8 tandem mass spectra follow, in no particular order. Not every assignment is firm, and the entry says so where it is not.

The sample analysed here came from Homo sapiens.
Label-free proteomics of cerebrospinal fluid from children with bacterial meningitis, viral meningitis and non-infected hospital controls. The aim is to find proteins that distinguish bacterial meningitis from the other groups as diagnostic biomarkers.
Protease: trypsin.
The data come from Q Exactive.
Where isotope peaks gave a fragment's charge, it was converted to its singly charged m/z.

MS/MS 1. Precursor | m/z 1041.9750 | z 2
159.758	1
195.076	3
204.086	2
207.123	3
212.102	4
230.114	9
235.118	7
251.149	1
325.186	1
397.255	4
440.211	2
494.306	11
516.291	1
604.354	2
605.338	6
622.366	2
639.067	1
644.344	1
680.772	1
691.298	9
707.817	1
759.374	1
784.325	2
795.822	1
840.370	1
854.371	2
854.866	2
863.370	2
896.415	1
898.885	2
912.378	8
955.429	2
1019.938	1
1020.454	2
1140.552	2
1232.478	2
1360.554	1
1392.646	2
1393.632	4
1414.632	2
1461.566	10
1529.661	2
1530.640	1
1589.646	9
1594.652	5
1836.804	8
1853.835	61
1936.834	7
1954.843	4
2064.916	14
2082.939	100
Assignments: 207.123: int PH-CO, 212.102: b2-H2O+, 230.114: b2+, 235.118: int PH, 251.149: int HL, 325.186: int PNL, 397.255: y3+, 440.211: int PNLD, 494.306: y4+, 605.338: y5-NH3+, 622.366: y5+, 707.817: y11++, 759.374: y6+, 912.378: b15++, 1140.552: y9+, 1414.632: y11+, 1529.661: y12+, 1589.646: b13+, 1836.804: y15-NH3+, 1853.835: y15+, 1936.834: b16+, 2082.939: precursor+
Call: TQPNLDNC(+57.02)PFHDQPHLK, carrying a sodium ion in place of a proton (+21.982 Da) at an undetermined site
Certainty: good, 90%

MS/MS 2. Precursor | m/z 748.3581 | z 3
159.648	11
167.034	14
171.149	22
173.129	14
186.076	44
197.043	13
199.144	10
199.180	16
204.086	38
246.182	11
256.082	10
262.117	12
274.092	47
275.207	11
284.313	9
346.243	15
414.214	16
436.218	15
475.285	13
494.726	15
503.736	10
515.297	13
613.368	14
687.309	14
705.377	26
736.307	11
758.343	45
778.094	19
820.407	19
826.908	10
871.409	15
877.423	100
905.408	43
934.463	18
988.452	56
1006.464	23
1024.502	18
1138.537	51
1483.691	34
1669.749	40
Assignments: 262.117: int NF, 275.207: y2+, 346.243: y3+, 414.214: b3+, 475.285: y4+, 494.726: b8-H2O++, 503.736: b8++, 687.309: b5+, 705.377: y6+, 758.343: b6+, 820.407: y7+, 877.423: y8+, 905.408: b7+, 988.452: b8-H2O+, 1006.464: b8+, 1024.502: y9+, 1138.537: y10+
Call: LYHSE(+57.02)AFTVNFGDTEEAKK
Certainty: tentative, 55%
Competing matches: (+57.02)-LYHSEAFTVNFGDTEEAKK (speculative, 10%); LYH(+57.02)SEAFTVNFGDTEEAKK (speculative, 10%); something else (speculative, 25%)

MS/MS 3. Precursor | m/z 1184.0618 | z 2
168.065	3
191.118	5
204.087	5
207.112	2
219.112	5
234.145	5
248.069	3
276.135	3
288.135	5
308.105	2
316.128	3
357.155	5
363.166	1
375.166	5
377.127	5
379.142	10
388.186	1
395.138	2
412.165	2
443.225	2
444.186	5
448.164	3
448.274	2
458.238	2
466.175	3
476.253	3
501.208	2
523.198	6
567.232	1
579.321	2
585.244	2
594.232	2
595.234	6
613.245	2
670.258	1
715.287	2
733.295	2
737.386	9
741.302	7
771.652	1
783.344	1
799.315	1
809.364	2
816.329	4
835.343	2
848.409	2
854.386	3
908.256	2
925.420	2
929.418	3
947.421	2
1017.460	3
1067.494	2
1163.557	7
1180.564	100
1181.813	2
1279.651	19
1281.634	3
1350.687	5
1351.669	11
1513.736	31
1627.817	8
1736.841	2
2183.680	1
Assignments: 191.118: a2+, 219.112: b2+, 234.145: y2+, 248.069: int C(+57.02)S, 276.135: int FQ, 288.135: int PW(+31.99)-CO, 308.105: int FC(+57.02), 316.128: int PW(+31.99), 363.166: int SFQ, 377.127: int FC(+57.02)S-H2O, 379.142: b3+, 395.138: int FC(+57.02)S, 444.186: int PW(+31.99)Q, 448.164: b4-H2O+, 448.274: y4+, 466.175: b4+, 476.253: int SFQI, 501.208: int PW(+31.99)QG, 523.198: int C(+57.02)SFQ, 579.321: y5+, 595.234: b5-H2O+, 613.245: b5+, 733.295: int PW(+31.99)QGTM, 737.386: y7+, 741.302: b6+, 848.409: y8-NH3+, 854.386: b7+, 1017.460: b8+, 1163.557: y10-NH3+, 1180.564: y10+, 1279.651: y11+, 1350.687: y12+, 1513.736: y13+, 1736.841: y15-H2O+
Call: AFC(+57.02)SFQIYAVPW(+31.99)QGTMTLSK
Certainty: good, 85%
Competing matches: something else (speculative, 15%)

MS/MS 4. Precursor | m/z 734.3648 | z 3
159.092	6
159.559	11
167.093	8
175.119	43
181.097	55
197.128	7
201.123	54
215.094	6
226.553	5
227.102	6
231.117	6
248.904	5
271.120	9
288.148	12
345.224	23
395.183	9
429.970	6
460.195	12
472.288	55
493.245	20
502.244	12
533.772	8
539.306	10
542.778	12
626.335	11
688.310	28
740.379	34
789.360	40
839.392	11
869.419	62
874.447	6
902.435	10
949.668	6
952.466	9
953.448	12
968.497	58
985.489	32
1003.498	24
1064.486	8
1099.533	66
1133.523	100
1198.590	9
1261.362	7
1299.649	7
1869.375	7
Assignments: 175.119: y1+, 201.123: int TV, 231.117: int VM, 271.120: b2-NH3+, 288.148: b2+, 345.224: y3+, 395.183: b7++, 493.245: b9-H2O++, 502.244: b9++, 539.306: y4+, 542.778: b10-H2O++, 626.335: y5+, 688.310: b6+, 740.379: y6+, 789.360: b7+, 869.419: y7+, 874.447: a8+, 902.435: b8+, 968.497: y8+, 985.489: b9-H2O+, 1003.498: b9+, 1099.533: y9+, 1198.590: y10+, 1299.649: y11+
Call: MRPSTDTITVMVENSH(+57.02)GLR
Certainty: fair, 75%
Competing matches: something else (speculative, 25%)

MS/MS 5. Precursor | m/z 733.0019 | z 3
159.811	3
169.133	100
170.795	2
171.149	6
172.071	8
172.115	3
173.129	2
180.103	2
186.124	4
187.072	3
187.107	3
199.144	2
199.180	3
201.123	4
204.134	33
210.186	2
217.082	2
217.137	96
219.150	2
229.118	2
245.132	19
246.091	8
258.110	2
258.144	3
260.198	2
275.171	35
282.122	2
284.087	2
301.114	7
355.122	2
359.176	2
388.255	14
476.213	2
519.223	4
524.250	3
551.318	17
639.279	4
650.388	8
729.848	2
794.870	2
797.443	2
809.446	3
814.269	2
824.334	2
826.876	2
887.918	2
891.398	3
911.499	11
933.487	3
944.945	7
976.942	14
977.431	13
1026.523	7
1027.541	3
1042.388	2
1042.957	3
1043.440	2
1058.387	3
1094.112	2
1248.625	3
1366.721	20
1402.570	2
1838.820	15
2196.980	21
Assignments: 172.071: int NG, 173.129: int SL-CO, 186.124: y2-H2O+, 187.072: int GE, 187.107: y2-NH3+, 201.123: int SL, 204.134: y2+, 217.137: a2+, 229.118: int LD, 245.132: b2+, 246.091: int MN, 258.110: int GEA, 258.144: y3-NH3+, 275.171: y3+, 301.114: int NGE, 359.176: b3+, 388.255: y4+, 551.318: y5+, 650.388: y6+, 797.443: y7+, 826.876: y16++, 891.398: y17++, 911.499: y9+, 976.942: y19++, 1026.523: y10+, 1058.387: b10+, 1838.820: y18+, 2196.980: precursor+
Call: IMNGEADAM(+15.99)SLDGGFVYIAGK + a sodium ion in place of a proton (+21.982 Da) (site open)
Certainty: good, 90%

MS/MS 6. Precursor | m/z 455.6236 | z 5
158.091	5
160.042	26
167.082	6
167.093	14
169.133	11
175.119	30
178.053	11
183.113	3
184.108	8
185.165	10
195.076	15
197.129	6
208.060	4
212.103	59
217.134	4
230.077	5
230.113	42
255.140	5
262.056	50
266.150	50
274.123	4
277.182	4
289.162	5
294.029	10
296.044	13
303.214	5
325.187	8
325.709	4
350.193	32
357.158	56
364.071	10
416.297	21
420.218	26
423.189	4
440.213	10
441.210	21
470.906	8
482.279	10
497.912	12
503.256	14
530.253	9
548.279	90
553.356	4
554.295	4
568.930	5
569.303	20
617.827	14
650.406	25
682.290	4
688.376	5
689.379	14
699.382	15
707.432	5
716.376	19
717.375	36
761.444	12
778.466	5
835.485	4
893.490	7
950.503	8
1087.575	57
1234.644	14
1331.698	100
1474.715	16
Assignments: 158.091: y1-NH3+, 175.119: y1+, 212.103: b2-H2O+, 230.077: int DN, 230.113: b2+, 277.182: y4++, 303.214: y2+, 325.187: int PNL, 325.709: y5++, 416.297: y3+, 440.213: int PNLD, 441.210: b4+, 497.912: y11+++, 553.356: y4+, 554.295: b5+, 617.827: y9++, 650.406: y5+, 682.290: b11-H2O++, 761.444: y6-NH3+, 778.466: y6+, 893.490: y7+, 1087.575: y8+, 1234.644: y9+, 1331.698: y10+, 1474.715: y11-NH3+
Call: TQPNLDNC(+57.02)PFH(+57.02)DQPHLKR
Certainty: fair, 70%
Competing matches: TQPNLDNC(+57.02)PFHD(+57.02)QPHLKR (speculative, 5%); something else (speculative, 25%)

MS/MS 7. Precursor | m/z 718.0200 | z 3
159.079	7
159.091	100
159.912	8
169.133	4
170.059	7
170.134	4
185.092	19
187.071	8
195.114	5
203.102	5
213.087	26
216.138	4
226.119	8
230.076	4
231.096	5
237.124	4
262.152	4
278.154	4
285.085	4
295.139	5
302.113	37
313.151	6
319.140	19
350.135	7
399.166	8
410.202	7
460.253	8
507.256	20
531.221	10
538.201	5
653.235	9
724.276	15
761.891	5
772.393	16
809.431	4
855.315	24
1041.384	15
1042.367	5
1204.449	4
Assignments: 159.091: imm. W, 185.092: b2+, 195.114: int PP, 213.087: int PD, 226.119: int PQ, 295.139: b3-H2O+, 302.113: y2-NH3+, 313.151: b3+, 319.140: y2+, 399.166: int PDW, 410.202: b4+, 460.253: int PPPPA, 507.256: b5+, 531.221: y4+, 772.393: b8+
Call: SPQPPPPAPAPARDELPDWN
Certainty: good, 90%

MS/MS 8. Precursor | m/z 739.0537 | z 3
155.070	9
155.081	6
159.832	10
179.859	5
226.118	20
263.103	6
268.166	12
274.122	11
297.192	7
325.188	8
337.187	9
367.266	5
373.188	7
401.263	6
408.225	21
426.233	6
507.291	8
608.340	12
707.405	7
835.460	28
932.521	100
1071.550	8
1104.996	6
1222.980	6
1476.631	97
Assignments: 155.081: b2-H2O+, 226.118: int PGA, 263.103: int DF, 268.166: b3-H2O+, 274.122: int C(+57.02)L, 325.188: int PGAV, 337.187: y2+, 373.188: int LVC(+57.02), 408.225: y3+, 426.233: int PGAVT, 507.291: y4+, 608.340: y5+, 707.405: y6+, 835.460: y8+, 932.521: y9+
Call: ATLVC(+57.02)LISDFYPGAVTVAW(+3.99)K
Certainty: tentative, 40%
Competing matches: something else (tentative, 60%)